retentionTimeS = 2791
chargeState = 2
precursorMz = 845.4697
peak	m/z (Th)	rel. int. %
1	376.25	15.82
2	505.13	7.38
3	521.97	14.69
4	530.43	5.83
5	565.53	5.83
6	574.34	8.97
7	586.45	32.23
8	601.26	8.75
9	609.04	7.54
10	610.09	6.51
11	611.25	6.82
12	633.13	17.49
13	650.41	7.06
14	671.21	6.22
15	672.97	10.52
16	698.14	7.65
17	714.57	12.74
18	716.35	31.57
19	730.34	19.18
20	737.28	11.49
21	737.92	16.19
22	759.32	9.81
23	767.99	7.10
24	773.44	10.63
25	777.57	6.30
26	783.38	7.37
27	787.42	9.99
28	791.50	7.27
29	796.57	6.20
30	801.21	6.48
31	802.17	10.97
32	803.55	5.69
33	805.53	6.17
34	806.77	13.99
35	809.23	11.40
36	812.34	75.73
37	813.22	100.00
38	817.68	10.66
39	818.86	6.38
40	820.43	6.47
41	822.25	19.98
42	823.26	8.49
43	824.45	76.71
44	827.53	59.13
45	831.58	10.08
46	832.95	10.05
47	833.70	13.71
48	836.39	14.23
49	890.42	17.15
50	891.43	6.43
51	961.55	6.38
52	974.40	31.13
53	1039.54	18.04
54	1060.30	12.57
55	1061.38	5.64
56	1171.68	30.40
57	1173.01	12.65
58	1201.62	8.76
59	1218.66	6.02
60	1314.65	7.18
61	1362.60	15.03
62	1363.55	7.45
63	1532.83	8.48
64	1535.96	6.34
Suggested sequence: [TMT6plex]-LEEEEDGK[Acetyl]LK[TMT6plex]
Confidence: 99%
Modified residues: a TMT 6/10/11-plex tag on the N-terminus, acetylation on K8 and a TMT 6/10/11-plex tag on K10
Theoretical neutral mass: 1688.9238 Da
Intensity explained: 15%
Cleavages seen: 7 of 9
Taxon: Homo sapiens
Measured neutral mass: 1688.925 Da
Order not shown by the fragments: L1-E2, G7-K8
Identified fragments:
376.25 y1
601.26 b3
716.35 y4
730.34 b4
831.58 y5
836.39 precursor-H2O 2+
974.40 b6
1201.62 b8
1218.66 y8
1314.65 b9

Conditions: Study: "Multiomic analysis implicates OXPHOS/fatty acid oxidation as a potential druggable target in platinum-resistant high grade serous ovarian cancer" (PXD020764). The sample was sourced from Homo sapiens. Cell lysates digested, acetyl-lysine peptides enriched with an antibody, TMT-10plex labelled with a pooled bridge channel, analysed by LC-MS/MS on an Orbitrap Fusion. Recorded for this sample: material: cells; health: high grade serous ovarian cancer; extract: acetyl-lysine peptide enrichment (acetylome); multiplexed conditions: cell line pairs (platinum-sensitive and resistant), carboplatin 8 h, 24 h or vehicle, plus bridge channel. Protease for the digest: trypsin. The spectra come from Orbitrap Fusion, and fragmentation was by CID. Fragment masses are of low resolution, good to about 0.5 m/z.